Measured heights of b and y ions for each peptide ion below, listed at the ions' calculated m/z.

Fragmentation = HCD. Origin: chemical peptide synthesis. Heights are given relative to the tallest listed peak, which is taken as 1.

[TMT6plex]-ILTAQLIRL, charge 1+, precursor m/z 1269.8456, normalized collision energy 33
288.203; 0.060 = y2
343.254; 0.270 = b1
401.287; 0.040 = y3
456.338; 0.330 = b2
514.371; 0.070 = y4
557.386; 0.390 = b3
628.423; 0.390 = b4
642.430; 0.090 = y5
713.467; 0.130 = y6
756.482; 0.980 = b5
814.515; 0.090 = y7
869.566; 1.000 = b6
927.599; 0.060 = y8
982.650; 0.680 = b7
1138.751; 0.450 = b8

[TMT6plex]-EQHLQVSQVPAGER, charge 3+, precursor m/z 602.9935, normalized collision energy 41
175.119; 0.290 = y1
265.140; 0.060 = y5++
304.162; 0.030 = y2
312.669; 0.820 = b3++
359.213; 0.290 = b1
361.183; 0.060 = y3
369.211; 0.270 = b4++
432.220; 0.090 = y4
433.240; 0.490 = b5++
482.774; 0.060 = b6++
487.271; 1.000 = b2
526.290; 0.040 = b7++
529.273; 0.650 = y5
590.320; 0.010 = b8++
624.330; 0.800 = b3
628.341; 0.130 = y6
737.414; 0.190 = b4
756.400; 0.070 = y7
843.432; 0.270 = y8
865.473; 0.040 = b5
942.500; 0.140 = y9
1070.559; 0.070 = y10
1183.643; 0.010 = y11

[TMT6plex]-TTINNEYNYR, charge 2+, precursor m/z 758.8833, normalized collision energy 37
175.119; 0.860 = y1
331.218; 0.560 = b1
338.182; 0.220 = y2
432.266; 0.680 = b2
452.225; 0.170 = y3
545.350; 0.490 = b3
615.289; 0.740 = y4
659.393; 0.610 = b4
744.331; 0.140 = y5
773.435; 0.540 = b5
858.374; 0.190 = y6
902.478; 1.000 = b6
972.417; 0.440 = y7
1065.541; 0.230 = b7
1085.501; 0.310 = y8
1179.584; 0.290 = b8
1186.549; 0.540 = y9

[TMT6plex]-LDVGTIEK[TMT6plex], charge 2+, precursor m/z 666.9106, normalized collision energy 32
343.254; 0.290 = b1
376.276; 0.380 = y1
458.281; 1.000 = b2
505.318; 0.250 = y2
557.350; 0.250 = b3
614.371; 0.120 = b4
618.402; 0.140 = y3
715.419; 0.190 = b5
719.450; 0.110 = y4
776.472; 0.470 = y5
828.503; 0.140 = b6
875.540; 0.500 = y6
957.545; 0.210 = b7
990.567; 0.350 = y7

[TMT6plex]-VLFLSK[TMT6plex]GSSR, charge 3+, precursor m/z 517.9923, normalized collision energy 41
175.119; 0.810 = y1
262.151; 0.090 = y2
329.239; 1.000 = b1
349.183; 0.040 = y3
382.235; 0.050 = y5++
406.204; 0.190 = y4
425.751; 0.160 = y6++
442.323; 0.980 = b2
482.293; 0.160 = y7++
555.827; 0.410 = y8++
573.886; 0.180 = b6++
589.391; 0.860 = b3
602.397; 0.170 = b7++
612.369; 0.890 = y9++
645.913; 0.180 = b8++
689.429; 0.420 = b9++
702.475; 0.310 = b4
763.462; 0.080 = y5
789.507; 0.140 = b5
850.494; 0.260 = y6
963.578; 0.190 = y7
1110.647; 0.210 = y8
1223.731; 0.230 = y9

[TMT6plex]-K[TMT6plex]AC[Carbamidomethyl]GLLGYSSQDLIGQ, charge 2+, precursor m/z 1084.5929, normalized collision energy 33
147.076; 0.030 = y1
204.098; 0.030 = y2
317.182; 0.020 = y3
587.428; 0.040 = b1
658.465; 0.020 = b2
661.389; 0.070 = b8++
704.905; 0.060 = b9++
748.421; 0.040 = b10++
812.450; 0.060 = b11++
869.964; 1.000 = b12++
875.517; 0.010 = b4
926.506; 0.320 = b13++
983.048; 0.100 = b14++
988.601; 0.050 = b5
1011.558; 0.030 = b15++
1101.685; 0.060 = b6
1158.707; 0.030 = b7
1321.770; 0.030 = b8
1408.802; 0.020 = b9

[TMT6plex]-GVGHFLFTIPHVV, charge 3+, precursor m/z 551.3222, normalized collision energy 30
217.155; 0.090 = y2
290.674; 0.840 = b4++
354.214; 0.080 = y3
364.208; 1.000 = b5++
420.750; 0.470 = b6++
443.282; 0.230 = b3
451.266; 0.640 = y4
494.284; 0.220 = b7++
536.813; 0.070 = y9++
544.808; 0.330 = b8++
564.350; 0.050 = y5
580.340; 0.570 = b4
601.350; 0.170 = b9++
649.877; 0.120 = b10++
665.398; 0.070 = y6
718.406; 0.070 = b11++
727.409; 0.050 = b5
812.466; 0.220 = y7
925.551; 0.110 = y8
1201.693; 0.040 = b9

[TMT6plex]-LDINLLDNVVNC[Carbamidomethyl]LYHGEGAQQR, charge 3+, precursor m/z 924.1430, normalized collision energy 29
175.119; 0.167 = y1
441.712; 0.333 = y8++
458.281; 0.333 = b2
523.244; 0.167 = y9++
559.295; 0.333 = y5
685.408; 0.500 = b4
716.823; 0.167 = y12++
745.359; 1.000 = y7
766.357; 0.167 = y13++
798.492; 0.500 = b5
882.418; 0.667 = y8
911.576; 0.167 = b6
1026.603; 0.667 = b7
1045.481; 0.500 = y9
1140.646; 0.333 = b8
1158.565; 0.167 = y10
1239.715; 0.333 = b9
1338.783; 0.333 = b10
1432.639; 0.500 = y12
1531.707; 0.333 = y13

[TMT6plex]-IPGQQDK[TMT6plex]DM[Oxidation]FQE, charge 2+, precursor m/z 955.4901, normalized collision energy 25
343.254; 1.000 = b1
570.223; 0.030 = y4
613.369; 0.020 = b7++
625.387; 0.020 = b4
670.882; 0.320 = b8++
744.400; 0.040 = b9++
753.446; 0.020 = b5
784.367; 0.630 = y11++
817.934; 0.070 = b10++
868.473; 0.140 = b6
881.964; 0.190 = b11++
1042.508; 0.090 = y6
1285.593; 0.010 = y8
1340.757; 0.010 = b8
1567.726; 0.110 = y11

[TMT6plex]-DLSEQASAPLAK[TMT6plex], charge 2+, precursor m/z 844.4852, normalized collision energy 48
345.197; 1.000 = b1
376.276; 0.230 = y1
447.313; 0.200 = y2
458.281; 0.290 = b2
545.313; 0.250 = b3
560.397; 0.040 = y3
657.450; 0.150 = y4
674.356; 0.290 = b4
728.487; 0.030 = y5
802.414; 0.240 = b5
815.519; 0.010 = y6
873.452; 0.110 = b6
960.484; 0.050 = b7

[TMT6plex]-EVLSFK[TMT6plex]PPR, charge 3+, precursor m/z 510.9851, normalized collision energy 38
175.119; 0.250 = y1
272.172; 0.300 = y2
359.213; 0.220 = b1
363.745; 0.060 = y4++
369.224; 0.290 = y3
437.279; 0.030 = y5++
458.281; 0.290 = b2
480.795; 0.080 = y6++
537.337; 0.140 = y7++
571.365; 0.190 = b3
581.865; 1.000 = b6++
586.871; 0.260 = y8++
630.392; 0.080 = b7++
658.397; 0.160 = b4
805.466; 0.070 = b5
873.551; 0.050 = y5
960.583; 0.120 = y6
1073.667; 0.070 = y7

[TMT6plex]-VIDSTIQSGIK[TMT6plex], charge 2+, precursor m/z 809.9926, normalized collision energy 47
329.239; 1.000 = b1
376.276; 0.490 = y1
442.323; 0.260 = b2
489.360; 0.120 = y2
546.381; 0.150 = y3
557.350; 0.820 = b3
633.413; 0.190 = y4
644.382; 0.310 = b4
745.429; 0.250 = b5
761.472; 0.060 = y5
858.513; 0.070 = b6
986.572; 0.050 = b7

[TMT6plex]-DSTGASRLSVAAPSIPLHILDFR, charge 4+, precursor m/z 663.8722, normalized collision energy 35
175.119; 0.080 = y1
322.187; 0.850 = y2
345.197; 0.040 = b1
400.724; 0.250 = y6++
437.214; 0.030 = y3
452.738; 0.030 = b7++
457.266; 0.030 = y7++
505.793; 0.180 = y8++
533.277; 0.010 = b3
550.298; 0.170 = y4
552.796; 0.030 = b9++
562.335; 0.010 = y9++
590.298; 0.010 = b4
602.330; 0.100 = b10++
637.849; 0.250 = b11++
654.377; 0.020 = y11++
661.335; 0.020 = b5
663.382; 0.480 = y5
673.367; 0.630 = b12++
701.730; 0.030 = b19+++
721.894; 0.080 = b13++
739.425; 0.010 = b20+++
765.410; 1.000 = b14++
777.767; 0.080 = b21+++
800.441; 0.300 = y6
821.952; 0.500 = b15++
870.478; 0.080 = b16++
913.525; 0.150 = y7
927.020; 0.260 = b17++
1010.578; 0.490 = y8
1123.662; 0.010 = y9
1210.694; 0.010 = y10
1274.690; 0.020 = b11
1307.747; 0.020 = y11
1345.727; 0.040 = b12
1529.812; 0.020 = b14
1642.896; 0.010 = b15